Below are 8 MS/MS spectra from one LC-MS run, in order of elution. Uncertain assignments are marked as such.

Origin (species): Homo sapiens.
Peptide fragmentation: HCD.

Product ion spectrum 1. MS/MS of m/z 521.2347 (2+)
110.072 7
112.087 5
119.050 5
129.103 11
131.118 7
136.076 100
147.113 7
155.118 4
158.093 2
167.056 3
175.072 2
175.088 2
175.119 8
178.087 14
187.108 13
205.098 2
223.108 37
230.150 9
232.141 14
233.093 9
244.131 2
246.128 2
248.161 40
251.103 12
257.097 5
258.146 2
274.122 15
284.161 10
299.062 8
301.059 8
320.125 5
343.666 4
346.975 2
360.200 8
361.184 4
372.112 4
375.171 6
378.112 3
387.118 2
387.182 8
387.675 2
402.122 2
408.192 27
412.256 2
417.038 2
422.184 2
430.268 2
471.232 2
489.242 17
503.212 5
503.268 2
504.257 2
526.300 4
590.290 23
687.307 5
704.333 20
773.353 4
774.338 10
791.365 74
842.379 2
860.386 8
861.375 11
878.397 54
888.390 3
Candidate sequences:
- YSSNTQQ[Deamidated]GR [0.55]
- YSSNTQ[Deamidated]QGR [0.40]
These differ only in where the modification sits.
Annotation, assuming the first: 112.087 -> immonium R-NH3 | 136.076 -> immonium Y | 158.093 -> y1-NH3 | 175.072 -> SS internal | 175.119 -> y1 | 223.108 -> a2 | 232.141 -> y2 | 233.093 -> b2-H2O | 251.103 -> b2 | 320.125 -> b3-H2O | 343.666 -> y6-H2O++ | 361.184 -> y3 | 387.182 -> y7-H2O++ | 387.675 -> y7-NH3++ | 471.232 -> y4-H2O | 489.242 -> y4 | 590.290 -> y5 | 687.307 -> y6-NH3 | 704.333 -> y6 | 773.353 -> y7-H2O | 774.338 -> y7-NH3 | 791.365 -> y7 | 860.386 -> y8-H2O | 861.375 -> y8-NH3 | 878.397 -> y8

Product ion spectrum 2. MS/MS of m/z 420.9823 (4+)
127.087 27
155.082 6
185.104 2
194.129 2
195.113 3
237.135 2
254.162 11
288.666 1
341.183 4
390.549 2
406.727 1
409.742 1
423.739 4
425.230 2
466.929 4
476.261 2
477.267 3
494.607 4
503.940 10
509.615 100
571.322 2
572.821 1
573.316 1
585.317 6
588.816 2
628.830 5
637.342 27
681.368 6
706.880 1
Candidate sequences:
- GPPRPPQGGRPSRPPQ [0.90]
Formula: C72H117N27O20; Explained intensity: 85%; Stretches of unproven order: P6-Q7, G8-R10, P11-R13, P14-Q16
Annotation: 127.087 -> a2 | 155.082 -> b2 | 195.113 -> PP internal | 254.162 -> PR internal | 341.183 -> y3 | 406.727 -> y15++++ | 425.230 -> y12+++ | 476.261 -> y9++ | 477.267 -> y13+++ | 509.615 -> y14+++ | 585.317 -> b6-NH3 | 588.816 -> y11++ | 628.830 -> y12-NH3++ | 637.342 -> y12++ | 681.368 -> y6 | 706.880 -> y13-NH3++

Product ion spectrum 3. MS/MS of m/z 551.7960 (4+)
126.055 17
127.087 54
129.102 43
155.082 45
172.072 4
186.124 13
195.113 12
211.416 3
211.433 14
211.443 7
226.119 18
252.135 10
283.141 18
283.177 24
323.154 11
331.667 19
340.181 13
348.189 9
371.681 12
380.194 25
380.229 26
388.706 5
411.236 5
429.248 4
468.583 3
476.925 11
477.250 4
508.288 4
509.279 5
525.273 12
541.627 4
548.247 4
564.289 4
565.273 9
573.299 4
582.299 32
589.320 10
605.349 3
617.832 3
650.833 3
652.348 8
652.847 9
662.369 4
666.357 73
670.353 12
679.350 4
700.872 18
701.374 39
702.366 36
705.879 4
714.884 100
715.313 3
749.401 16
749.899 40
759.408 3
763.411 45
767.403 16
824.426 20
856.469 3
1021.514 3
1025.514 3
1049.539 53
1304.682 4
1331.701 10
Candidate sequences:
- GNKPQGPPPPGKPQGPPPQGGSK [0.99]
Formula: C97H154N30O29; Explained intensity: 77%; Stretches of unproven order: G1-N2, K3-Q5, P13-Q14, P18-Q19, G20-K23
Annotation: 127.087 -> GP-CO internal | 129.102 -> y1-H2O | 155.082 -> GP internal | 172.072 -> b2 | 186.124 -> GK internal | 195.113 -> PP internal | 226.119 -> PQ internal | 252.135 -> GPP internal | 283.141 -> b3-NH3 | 283.177 -> PGK internal | 331.667 -> b7-NH3++ | 340.181 -> b7++ | 348.189 -> y4 | 380.194 -> b4-NH3 | 380.229 -> PPGK internal | 388.706 -> b8++ | 411.236 -> KPQG internal | 476.925 -> y15+++ | 477.250 -> b10-NH3++ | 508.288 -> PGKPQ internal | 509.279 -> y16+++ | 525.273 -> b5 | 541.627 -> y17+++ | 564.289 -> b6-H2O | 565.273 -> b6-NH3 | 573.299 -> y6 | 582.299 -> b6 | 589.320 -> y12++ | 617.832 -> y13++ | 652.348 -> y7-H2O | 666.357 -> y14++ | 670.353 -> y7 | 679.350 -> b7 | 705.879 -> y15-H2O++ | 714.884 -> y15++ | 749.401 -> y8-H2O | 763.411 -> y16++ | 767.403 -> y8 | 824.426 -> y9 | 1049.539 -> y11 | 1331.701 -> y14

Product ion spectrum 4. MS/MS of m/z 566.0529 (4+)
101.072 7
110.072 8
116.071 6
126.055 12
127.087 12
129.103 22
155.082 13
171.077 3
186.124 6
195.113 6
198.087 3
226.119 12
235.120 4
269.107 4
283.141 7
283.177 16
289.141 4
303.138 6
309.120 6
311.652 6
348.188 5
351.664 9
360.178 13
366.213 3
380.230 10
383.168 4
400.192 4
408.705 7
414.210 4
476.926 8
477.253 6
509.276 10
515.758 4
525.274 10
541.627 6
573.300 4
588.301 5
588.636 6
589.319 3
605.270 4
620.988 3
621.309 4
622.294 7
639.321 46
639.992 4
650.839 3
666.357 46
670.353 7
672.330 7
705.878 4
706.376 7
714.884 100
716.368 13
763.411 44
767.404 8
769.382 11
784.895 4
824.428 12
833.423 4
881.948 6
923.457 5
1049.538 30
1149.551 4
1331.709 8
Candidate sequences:
- GGNKPQGPPPPGKPQGPPPQGGSK [0.90]
Formula: C99H157N31O30; Explained intensity: 76%; Stretches of unproven order: G1-G7, P11-G12, P14-Q15, P19-Q20, G21-K24
Annotation: 101.072 -> immonium Q | 127.087 -> GP-CO internal | 129.103 -> y1-H2O | 155.082 -> GP internal | 186.124 -> GK internal | 195.113 -> PP internal | 226.119 -> PQ internal | 283.141 -> b6-NH3++ | 283.177 -> PGK internal | 311.652 -> b7-NH3++ | 348.188 -> y4 | 360.178 -> b8-NH3++ | 380.230 -> PPGK internal | 408.705 -> b9-NH3++ | 476.926 -> y15+++ | 509.276 -> y16+++ | 525.274 -> y11++ | 541.627 -> y17+++ | 573.300 -> y6 | 589.319 -> y12++ | 621.309 -> b7-H2O | 622.294 -> b7-NH3 | 639.321 -> b7 | 666.357 -> y14++ | 670.353 -> y7 | 705.878 -> y15-H2O++ | 706.376 -> y15-NH3++ | 714.884 -> y15++ | 763.411 -> y16++ | 767.404 -> y8 | 824.428 -> y9 | 833.423 -> b9 | 1049.538 -> y11 | 1331.709 -> y14

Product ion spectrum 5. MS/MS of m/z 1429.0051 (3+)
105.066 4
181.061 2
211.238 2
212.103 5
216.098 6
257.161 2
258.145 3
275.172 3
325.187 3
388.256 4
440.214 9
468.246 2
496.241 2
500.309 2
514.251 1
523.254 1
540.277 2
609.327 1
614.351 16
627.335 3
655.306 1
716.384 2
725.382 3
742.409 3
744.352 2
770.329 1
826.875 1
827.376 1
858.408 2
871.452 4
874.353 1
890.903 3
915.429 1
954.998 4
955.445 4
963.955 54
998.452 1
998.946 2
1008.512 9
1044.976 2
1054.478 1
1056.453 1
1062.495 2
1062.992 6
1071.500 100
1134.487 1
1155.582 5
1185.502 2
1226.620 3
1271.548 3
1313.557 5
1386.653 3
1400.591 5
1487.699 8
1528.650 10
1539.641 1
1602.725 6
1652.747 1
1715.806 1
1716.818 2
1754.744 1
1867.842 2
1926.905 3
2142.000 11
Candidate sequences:
- VGGVNYFFDVEVGRTIC[Carbamidomethyl]TKSQPNLDTC[Carbamidomethyl]AFHEQPELQK via the M+1 peak [0.55]
- VGGVN[Deamidated]YFFDVEVGRTIC[Carbamidomethyl]TKSQPNLDTC[Carbamidomethyl]AFHEQPELQK [0.30]
Annotation, assuming the first: 212.103 -> PN internal | 216.098 -> SQ internal | 257.161 -> y2-H2O | 258.145 -> y2-NH3 | 275.172 -> y2 | 325.187 -> PNL internal | 388.256 -> y3 | 440.214 -> PNLD internal | 468.246 -> QPEL internal | 614.351 -> y5 | 725.382 -> y6-NH3 | 742.409 -> y6 | 744.352 -> y12++ | 858.408 -> y14++ | 871.452 -> y7 | 915.429 -> y15++ | 955.445 -> y16-NH3++ | 963.955 -> y16++ | 1008.512 -> y8 | 1062.495 -> y18-H2O++ | 1062.992 -> y18-NH3++ | 1071.500 -> y18++ | 1155.582 -> y9 | 1226.620 -> y10 | 1386.653 -> y11 | 1487.699 -> y12 | 1602.725 -> y13 | 1715.806 -> y14 | 1716.818 -> y14 M+1 | 1926.905 -> y16 | 2142.000 -> y18

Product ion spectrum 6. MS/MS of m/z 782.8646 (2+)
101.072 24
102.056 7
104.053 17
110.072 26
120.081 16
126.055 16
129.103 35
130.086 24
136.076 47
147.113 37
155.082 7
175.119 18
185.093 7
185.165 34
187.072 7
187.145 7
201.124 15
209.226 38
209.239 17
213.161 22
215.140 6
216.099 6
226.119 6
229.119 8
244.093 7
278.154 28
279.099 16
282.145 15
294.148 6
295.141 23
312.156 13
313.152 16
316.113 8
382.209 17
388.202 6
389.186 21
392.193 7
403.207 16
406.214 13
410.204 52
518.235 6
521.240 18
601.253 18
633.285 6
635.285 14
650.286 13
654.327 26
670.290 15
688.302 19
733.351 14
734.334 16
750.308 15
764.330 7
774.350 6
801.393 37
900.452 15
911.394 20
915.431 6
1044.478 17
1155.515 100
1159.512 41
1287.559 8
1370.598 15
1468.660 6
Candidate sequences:
- PPSQPFFNEDQMK [0.99]
Formula: C70H101N17O22S; Explained intensity: 64%; Stretches of unproven order: P5-F6
Annotation: 101.072 -> immonium Q | 102.056 -> immonium E | 104.053 -> immonium M | 120.081 -> immonium F | 129.103 -> y1-H2O | 130.086 -> y1-NH3 | 147.113 -> y1 | 185.093 -> PS internal | 216.099 -> SQ internal | 226.119 -> QP internal | 244.093 -> NE internal | 278.154 -> y2 | 282.145 -> b3 | 295.141 -> PSQ-H2O internal | 313.152 -> PSQ internal | 382.209 -> a4 | 388.202 -> y3-H2O | 389.186 -> y3-NH3 | 392.193 -> b4-H2O | 406.214 -> y3 | 410.204 -> b4 | 521.240 -> y4 | 633.285 -> y10-H2O++ | 635.285 -> PFFNE internal | 650.286 -> y5 | 654.327 -> b6 | 734.334 -> y12++ | 750.308 -> PFFNED internal | 764.330 -> y6 | 774.350 -> precursor-NH3++ | 801.393 -> b7 | 911.394 -> y7 | 915.431 -> b8 | 1044.478 -> b9 | 1155.515 -> y9 | 1159.512 -> b10 | 1287.559 -> b11 | 1370.598 -> y11

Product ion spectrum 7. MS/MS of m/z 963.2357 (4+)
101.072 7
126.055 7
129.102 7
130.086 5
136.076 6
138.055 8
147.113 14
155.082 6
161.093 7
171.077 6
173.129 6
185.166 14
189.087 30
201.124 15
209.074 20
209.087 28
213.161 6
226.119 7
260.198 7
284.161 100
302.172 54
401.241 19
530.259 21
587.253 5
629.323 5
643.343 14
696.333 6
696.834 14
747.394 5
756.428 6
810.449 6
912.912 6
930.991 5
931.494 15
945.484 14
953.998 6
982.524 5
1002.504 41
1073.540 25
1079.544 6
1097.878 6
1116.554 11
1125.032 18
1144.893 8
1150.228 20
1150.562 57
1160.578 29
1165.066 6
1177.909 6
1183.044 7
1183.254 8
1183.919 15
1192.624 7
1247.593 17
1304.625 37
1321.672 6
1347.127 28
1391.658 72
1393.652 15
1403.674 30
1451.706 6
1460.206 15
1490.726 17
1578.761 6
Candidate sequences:
- TSIVTGGSNIILGSGKDPVLDSC[Carbamidomethyl]SVSGSSAGSSC[Carbamidomethyl]HTILK via the M+1 peak [0.90]
Formula: C159H270N46O60S2; Explained intensity: 74%; Stretches of unproven order: T1-S2, G6-I10, G13-D17, P18-D21, S22-S24, S32-I37
Annotation: 129.102 -> y1-H2O | 130.086 -> y1-NH3 | 147.113 -> y1 | 161.093 -> a2 | 171.077 -> b2-H2O | 173.129 -> SI-CO internal | 185.166 -> IV-CO internal | 189.087 -> b2 | 201.124 -> SI internal | 213.161 -> IV internal | 260.198 -> y2 | 284.161 -> b3-H2O | 302.172 -> b3 | 401.241 -> b4 | 696.333 -> y14++ | 696.834 -> y14++ M+1 | 912.912 -> y18++ | 945.484 -> y8 | 1002.504 -> y9 | 1073.540 -> y10 | 1116.554 -> y34+++ | 1125.032 -> y22++ | 1150.228 -> y35+++ | 1150.562 -> y35+++ M+1 | 1160.578 -> y11 | 1183.254 -> y36+++ | 1247.593 -> y12 | 1304.625 -> y13 | 1347.127 -> y27++ | 1391.658 -> y14 | 1403.674 -> y28++ | 1451.706 -> y29-NH3++ | 1460.206 -> y29++ | 1490.726 -> y15

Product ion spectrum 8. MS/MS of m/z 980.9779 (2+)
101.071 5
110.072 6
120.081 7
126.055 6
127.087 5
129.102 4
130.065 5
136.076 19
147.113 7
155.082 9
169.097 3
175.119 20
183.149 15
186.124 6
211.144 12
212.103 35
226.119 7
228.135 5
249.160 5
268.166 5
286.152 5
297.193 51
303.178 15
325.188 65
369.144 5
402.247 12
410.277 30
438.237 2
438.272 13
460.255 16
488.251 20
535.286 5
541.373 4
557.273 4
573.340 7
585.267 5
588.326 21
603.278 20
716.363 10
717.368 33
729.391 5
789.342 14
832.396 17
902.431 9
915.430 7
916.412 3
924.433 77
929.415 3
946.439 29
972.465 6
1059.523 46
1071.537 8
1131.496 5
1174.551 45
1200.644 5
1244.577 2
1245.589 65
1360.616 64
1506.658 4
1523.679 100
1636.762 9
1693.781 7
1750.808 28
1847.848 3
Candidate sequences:
- IPGGIYN[Deamidated]ADLNDEWVQR [0.99]
Formula: C87H129N23O29; Explained intensity: 87%; Stretches of unproven order: none
Annotation: 101.071 -> immonium Q | 127.087 -> PG-CO internal | 136.076 -> immonium Y | 155.082 -> PG internal | 175.119 -> y1 | 183.149 -> a2 | 211.144 -> b2 | 212.103 -> PGG internal | 228.135 -> LN internal | 268.166 -> b3 | 286.152 -> y2-NH3 | 297.193 -> a4 | 303.178 -> y2 | 325.188 -> b4 | 402.247 -> y3 | 410.277 -> a5 | 438.272 -> b5 | 488.251 -> PGGIY internal | 588.326 -> y4 | 603.278 -> PGGIYN[Deamidated] internal | 716.363 -> b7 | 717.368 -> y5 | 832.396 -> y6 | 902.431 -> b9 | 915.430 -> y16-H2O++ | 924.433 -> y16++ | 929.415 -> y7-NH3 | 946.439 -> y7 | 972.465 -> precursor-NH3++ | 1059.523 -> y8 | 1174.551 -> y9 | 1244.577 -> b12 | 1245.589 -> y10 | 1360.616 -> y11 | 1506.658 -> y12-NH3 | 1523.679 -> y12 | 1636.762 -> y13 | 1693.781 -> y14 | 1750.808 -> y15 | 1847.848 -> y16